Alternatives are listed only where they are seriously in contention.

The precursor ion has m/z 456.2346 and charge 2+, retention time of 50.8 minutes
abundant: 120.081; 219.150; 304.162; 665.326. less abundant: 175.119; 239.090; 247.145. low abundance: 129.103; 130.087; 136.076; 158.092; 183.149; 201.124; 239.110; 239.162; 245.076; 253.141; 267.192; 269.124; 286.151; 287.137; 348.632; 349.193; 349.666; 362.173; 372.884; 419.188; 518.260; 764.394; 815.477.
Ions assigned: y1 +R 175.119, y2 +Q[Deamidated] 304.162, y3 +D 419.188, y4 +V 518.260, y5 +F 665.326, y6 +V 764.394, b2 +FV 247.145, y1-17 158.092, y2-18 286.151, y2-17 287.137, a2 219.150, internal DQ[Deamidated] 245.076, internal FVD 362.173, Imm-F 120.081
Leading candidate: FVFVDQ[Deamidated]R
Match probability: 99%
Explained intensity: 93%
From protein: Basic helix-loop-helix ARNT-like protein 1 (BMAL1, O00327)
Position in protein: 350-356
Order not shown by the fragments: none

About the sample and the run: The sample was taken from Homo sapiens. Proteins were cut into peptides with trypsin. Fragmentation method: HCD.